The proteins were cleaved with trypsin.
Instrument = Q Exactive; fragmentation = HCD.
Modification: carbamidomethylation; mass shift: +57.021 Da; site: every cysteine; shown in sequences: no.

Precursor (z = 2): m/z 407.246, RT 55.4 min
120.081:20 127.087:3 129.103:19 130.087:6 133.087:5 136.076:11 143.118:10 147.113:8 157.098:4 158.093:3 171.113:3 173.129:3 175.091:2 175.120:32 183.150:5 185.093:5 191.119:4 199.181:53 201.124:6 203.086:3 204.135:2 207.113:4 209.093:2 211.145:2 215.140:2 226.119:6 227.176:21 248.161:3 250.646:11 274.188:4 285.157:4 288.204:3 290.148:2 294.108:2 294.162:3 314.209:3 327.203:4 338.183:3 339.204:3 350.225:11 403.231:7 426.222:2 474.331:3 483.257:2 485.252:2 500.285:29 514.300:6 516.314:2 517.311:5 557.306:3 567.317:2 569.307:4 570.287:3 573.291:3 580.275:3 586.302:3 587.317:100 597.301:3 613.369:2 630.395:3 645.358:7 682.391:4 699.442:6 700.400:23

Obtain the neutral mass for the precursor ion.
It is 812.477 Da, since (m/z − 1.00728) × 2 gives that value.

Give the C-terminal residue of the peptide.
R, that is, arginine.

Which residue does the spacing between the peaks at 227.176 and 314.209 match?
A gap of 87.033 fits serine (S), residue mass 87.032.

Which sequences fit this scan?
ILSPLDR [0.99]

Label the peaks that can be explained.
internal-SP-CO: 157.098
y1-NH3: 158.093
internal-LS-CO: 173.129
y1: 175.120
internal-PL-CO: 183.150
internal-SP: 185.093
a2: 199.181
internal-LS: 201.124
internal-PL: 211.145
b2: 227.176
y4²⁺: 250.646
y5-H2O²⁺: 285.157
y2: 290.148
y5²⁺: 294.162
b3: 314.209
y3: 403.231
y4-NH3: 483.257
y4: 500.285
y5-H2O: 569.307
y5-NH3: 570.287
y5: 587.317
y6-H2O: 682.391
y6: 700.400